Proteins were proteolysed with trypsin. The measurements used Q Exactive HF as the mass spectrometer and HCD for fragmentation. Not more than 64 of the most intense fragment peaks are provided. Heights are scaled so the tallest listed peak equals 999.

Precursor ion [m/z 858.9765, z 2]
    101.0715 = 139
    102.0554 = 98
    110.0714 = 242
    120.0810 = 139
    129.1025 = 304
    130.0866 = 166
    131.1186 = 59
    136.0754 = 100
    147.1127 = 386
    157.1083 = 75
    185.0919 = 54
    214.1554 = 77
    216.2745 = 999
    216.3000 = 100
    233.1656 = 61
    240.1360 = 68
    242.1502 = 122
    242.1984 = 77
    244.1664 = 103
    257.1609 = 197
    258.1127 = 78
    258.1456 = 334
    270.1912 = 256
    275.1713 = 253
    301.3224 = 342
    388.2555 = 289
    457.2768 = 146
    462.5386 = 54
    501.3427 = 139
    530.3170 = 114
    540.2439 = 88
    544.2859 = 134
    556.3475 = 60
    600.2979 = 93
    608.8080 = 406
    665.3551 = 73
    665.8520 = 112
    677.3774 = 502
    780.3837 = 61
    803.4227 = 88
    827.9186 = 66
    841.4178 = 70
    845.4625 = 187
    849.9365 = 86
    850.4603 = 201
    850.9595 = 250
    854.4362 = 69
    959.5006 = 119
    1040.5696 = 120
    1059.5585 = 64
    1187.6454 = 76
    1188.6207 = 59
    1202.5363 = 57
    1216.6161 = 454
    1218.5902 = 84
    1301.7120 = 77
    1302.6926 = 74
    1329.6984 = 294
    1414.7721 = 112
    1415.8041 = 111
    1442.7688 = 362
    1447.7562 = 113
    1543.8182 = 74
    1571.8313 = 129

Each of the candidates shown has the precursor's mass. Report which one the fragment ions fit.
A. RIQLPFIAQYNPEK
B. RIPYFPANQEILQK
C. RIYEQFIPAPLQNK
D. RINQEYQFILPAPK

Which one? B, RIPYFPANQEILQK. b and y ions matched in the spectrum: 3 for A, 18 for B, 3 for C and 5 for D.

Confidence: 99%
Assignments: y1 (147.1127); y2 (275.1713); y3 (388.2555); y4 (501.3427); y9 (1040.5696); y10 (1187.6454); y12 (1447.7562); b2 (270.1912); b4 (530.3170); b5 (677.3774); b7 (845.4625); b8 (959.5006); b9^2 (544.2859); b10 (1216.6161); b10^2 (608.8080); b11 (1329.6984); b11^2 (665.3551); b12 (1442.7688); y1-H2O (129.1025); y1-NH3 (130.0866); y2-H2O (257.1609); y2-NH3 (258.1456); y13-NH3 (1543.8182); b10-NH3^2 (600.2979); a2 (242.1984); a10 (1188.6207); precursor-NH3^2 (850.4603); internal-LQ-CO (214.1554); internal-LQ (242.1502); internal-PANQE (540.2439); imm. Q (101.0715); imm. E (102.0554); imm. F (120.0810); imm. Y (136.0754); b11^2 isotope (665.8520); precursor-NH3^2 isotope (850.9595)